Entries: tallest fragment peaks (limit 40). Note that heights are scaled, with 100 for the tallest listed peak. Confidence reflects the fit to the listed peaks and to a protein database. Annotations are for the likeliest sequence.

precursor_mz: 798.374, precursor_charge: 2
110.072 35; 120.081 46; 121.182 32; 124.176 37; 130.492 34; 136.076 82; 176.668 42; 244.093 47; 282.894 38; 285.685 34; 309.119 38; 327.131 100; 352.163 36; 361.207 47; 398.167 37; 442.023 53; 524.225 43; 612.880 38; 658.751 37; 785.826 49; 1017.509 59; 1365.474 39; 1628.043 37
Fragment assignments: y3 361.207, y8 1017.509, b2 244.093, b3-H2O 327.131, b4-H2O 398.167, immonium F 120.081, immonium Y 136.076
ID: ENTAYYQFFADVK 90%
Chemical formula: C75H102N16O23
Calculated monoisotopic mass: 1594.7304 Da
Intensity explained: 40%
Protein match: Plectin b (LOC115567390, A0A671WSJ2)
Protein positions: 755-767

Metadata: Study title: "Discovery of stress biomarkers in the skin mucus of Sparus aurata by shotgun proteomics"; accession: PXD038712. Organism of origin: Sparus aurata. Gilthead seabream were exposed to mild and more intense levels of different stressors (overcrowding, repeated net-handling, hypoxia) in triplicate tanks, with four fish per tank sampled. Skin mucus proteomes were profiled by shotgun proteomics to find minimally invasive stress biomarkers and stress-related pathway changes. The sample: material: skin mucus; treatment: hypoxia. The protease used was trypsin. The instrument was Q Exactive.